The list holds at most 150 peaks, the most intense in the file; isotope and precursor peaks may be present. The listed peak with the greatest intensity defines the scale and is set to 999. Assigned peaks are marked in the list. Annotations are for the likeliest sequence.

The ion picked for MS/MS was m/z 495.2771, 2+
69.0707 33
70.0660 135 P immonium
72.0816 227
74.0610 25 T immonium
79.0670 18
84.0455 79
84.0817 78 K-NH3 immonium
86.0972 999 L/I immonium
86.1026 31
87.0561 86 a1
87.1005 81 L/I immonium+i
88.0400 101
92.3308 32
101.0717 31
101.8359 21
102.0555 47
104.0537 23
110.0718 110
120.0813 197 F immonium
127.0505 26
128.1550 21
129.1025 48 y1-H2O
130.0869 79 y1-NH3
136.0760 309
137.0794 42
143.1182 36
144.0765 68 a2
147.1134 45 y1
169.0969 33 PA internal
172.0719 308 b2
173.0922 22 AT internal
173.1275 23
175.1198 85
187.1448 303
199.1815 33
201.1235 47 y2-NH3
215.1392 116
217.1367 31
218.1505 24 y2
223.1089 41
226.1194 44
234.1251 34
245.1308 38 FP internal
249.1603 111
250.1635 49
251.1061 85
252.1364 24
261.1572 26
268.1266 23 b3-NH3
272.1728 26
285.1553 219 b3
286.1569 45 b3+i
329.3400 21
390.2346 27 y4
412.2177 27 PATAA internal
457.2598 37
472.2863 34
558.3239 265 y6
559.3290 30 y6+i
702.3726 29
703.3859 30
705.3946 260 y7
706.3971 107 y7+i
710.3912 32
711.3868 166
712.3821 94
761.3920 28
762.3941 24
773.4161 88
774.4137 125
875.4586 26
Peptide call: NGIFPATAAK (0.99)
Elemental formula: C45H72N12O13
Calculated monoisotopic mass: 988.5342 Da
Precursor error: +5.5 ppm
Share of listed intensity explained: 53%
Backbone bonds with an ion: 6 of 9
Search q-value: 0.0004

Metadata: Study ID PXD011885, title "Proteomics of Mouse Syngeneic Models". Material from Mus musculus was analysed. Recorded for this sample: strain: F9; tumor type: teratocarcinoma; extract: membrane-enriched fraction. The digest was prepared with trypsin. Acquisition: HCD on Q Exactive.